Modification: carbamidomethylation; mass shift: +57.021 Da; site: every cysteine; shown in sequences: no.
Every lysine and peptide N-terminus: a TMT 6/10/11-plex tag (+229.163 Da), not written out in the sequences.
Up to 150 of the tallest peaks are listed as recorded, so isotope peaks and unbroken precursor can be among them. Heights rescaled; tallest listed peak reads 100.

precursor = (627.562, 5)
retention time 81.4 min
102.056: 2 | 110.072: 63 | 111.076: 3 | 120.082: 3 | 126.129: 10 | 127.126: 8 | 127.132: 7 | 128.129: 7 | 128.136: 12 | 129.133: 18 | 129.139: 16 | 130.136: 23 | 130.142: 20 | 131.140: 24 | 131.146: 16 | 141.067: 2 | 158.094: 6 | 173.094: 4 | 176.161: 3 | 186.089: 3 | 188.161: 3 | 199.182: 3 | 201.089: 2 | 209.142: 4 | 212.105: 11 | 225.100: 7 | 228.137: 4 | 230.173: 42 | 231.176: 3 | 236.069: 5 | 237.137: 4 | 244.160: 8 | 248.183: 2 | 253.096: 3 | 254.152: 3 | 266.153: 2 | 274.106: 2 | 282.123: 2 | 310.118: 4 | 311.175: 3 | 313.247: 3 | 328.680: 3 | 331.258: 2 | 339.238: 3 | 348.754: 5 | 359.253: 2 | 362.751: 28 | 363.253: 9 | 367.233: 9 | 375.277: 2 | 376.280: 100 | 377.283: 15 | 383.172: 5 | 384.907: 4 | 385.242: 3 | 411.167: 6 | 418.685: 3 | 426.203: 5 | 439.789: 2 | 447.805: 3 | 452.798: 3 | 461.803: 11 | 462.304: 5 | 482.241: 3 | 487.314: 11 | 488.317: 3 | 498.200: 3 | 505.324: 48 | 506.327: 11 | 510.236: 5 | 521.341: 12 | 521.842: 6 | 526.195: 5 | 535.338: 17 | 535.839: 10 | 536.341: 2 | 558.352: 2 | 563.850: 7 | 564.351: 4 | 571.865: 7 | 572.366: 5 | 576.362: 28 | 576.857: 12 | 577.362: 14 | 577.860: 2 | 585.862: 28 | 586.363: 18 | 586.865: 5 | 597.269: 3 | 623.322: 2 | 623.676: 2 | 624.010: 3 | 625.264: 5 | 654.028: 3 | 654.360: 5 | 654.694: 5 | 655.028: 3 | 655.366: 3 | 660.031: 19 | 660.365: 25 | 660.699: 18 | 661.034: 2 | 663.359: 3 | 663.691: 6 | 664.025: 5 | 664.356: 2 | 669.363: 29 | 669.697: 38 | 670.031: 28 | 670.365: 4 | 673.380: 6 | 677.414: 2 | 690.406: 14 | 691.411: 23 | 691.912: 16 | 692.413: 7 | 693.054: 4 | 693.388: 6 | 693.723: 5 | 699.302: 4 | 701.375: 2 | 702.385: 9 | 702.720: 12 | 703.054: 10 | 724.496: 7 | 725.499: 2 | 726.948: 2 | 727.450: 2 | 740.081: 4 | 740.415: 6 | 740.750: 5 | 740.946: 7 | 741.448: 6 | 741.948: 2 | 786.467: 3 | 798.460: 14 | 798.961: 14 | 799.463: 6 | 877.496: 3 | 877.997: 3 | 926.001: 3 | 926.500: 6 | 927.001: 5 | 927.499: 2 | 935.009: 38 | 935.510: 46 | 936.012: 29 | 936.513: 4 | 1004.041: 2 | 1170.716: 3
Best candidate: HKPTFTPNVDTGDHVIIINAEK [0.99]
Chemical formula: C133[13C]12H232N33[15N]3O40; Matched intensity: 81%; Source protein: Large ribosomal subunit protein uL13 (rplM, B8FW04); Residues: 40-61; Taxon: Desulfitobacterium hafniense; Precursor neutral mass: 3132.774 Da
Labelled peaks:
- 102.056: Imm-E
- 110.072: Imm-H
- 111.076: Imm-H M+1
- 120.082: Imm-F
- 126.129: reporter ion
- 127.126: reporter ion
- 127.132: reporter ion
- 128.129: reporter ion
- 128.136: reporter ion
- 129.133: reporter ion
- 129.139: reporter ion
- 130.136: reporter ion
- 130.142: reporter ion
- 131.140: reporter ion
- 131.146: reporter ion
- 158.094: int NA-CO
- 173.094: int AE-CO
- 186.089: int NA
- 201.089: int AE
- 209.142: int HV-CO
- 212.105: int PN
- 225.100: int DH-CO
- 228.137: int IN
- 230.173: tag ion
- 231.176: tag ion M+1
- 237.137: int HV
- 244.160: y2-H2O++
- 253.096: int DH
- 274.106: int DTG
- 310.118: int GDH
- 311.175: int PNV
- 339.238: a1
- 359.253: y1-NH3
- 362.751: b2++
- 363.253: b2++ M+1
- 367.233: b1
- 376.280: y1
- 377.283: y1 M+1
- 411.167: int TGDH
- 426.203: int PNVD
- 452.798: b4-H2O++
- 461.803: b4++
- 462.304: b4++ M+1
- 487.314: y2-H2O
- 488.317: y2-H2O M+1
- 505.324: y2
- 506.327: y2 M+1
- 535.338: b5++
- 535.839: b5++ M+1
- 536.341: b5++ M+2
- 558.352: y3-H2O
- 576.362: y3
- 577.362: y3 M+1
- 585.862: b6++
- 586.363: b6++ M+1
- 586.865: b6++ M+2
- 623.676: b13+++
- 624.010: b13+++ M+1
- 669.363: b14+++
- 669.697: b14+++ M+1
- 670.031: b14+++ M+2
- 670.365: b14+++ M+3
- 673.380: y4-NH3
- 690.406: y4
- 691.411: b8++
- 691.912: b8++ M+1
- 692.413: b8++ M+2
- 702.385: b15+++
- 702.720: b15+++ M+1
- 703.054: b15+++ M+2
- 724.496: b2
- 725.499: b2 M+1
- 740.081: b16+++
- 740.415: b16+++ M+1
- 740.750: b16+++ M+2
- 740.946: b9++
- 741.448: b9++ M+1
- 741.948: b9++ M+2
- 786.467: y5-NH3
- 798.460: b10++
- 798.961: b10++ M+1
- 799.463: b10++ M+2
- 877.496: b12++
- 877.997: b12++ M+1
- 926.001: b13-H2O++
- 926.500: b13-NH3++
- 927.001: b13-NH3++ M+1
- 927.499: b13-NH3++ M+2
- 935.009: b13++
- 935.510: b13++ M+1
- 936.012: b13++ M+2
- 936.513: b13++ M+3
- 1170.716: b6

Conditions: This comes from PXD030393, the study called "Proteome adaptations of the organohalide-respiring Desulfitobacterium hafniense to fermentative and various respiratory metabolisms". Sample organism: Desulfitobacterium hafniense DCB-2. Experimental condition: strain: DCB-2; material: cells; extract: OFF-Gel peptide fraction; fraction: 07. Peptides were produced with trypsin as the protease. Mass spectrometer: Orbitrap Fusion Lumos. Fragmentation method: HCD.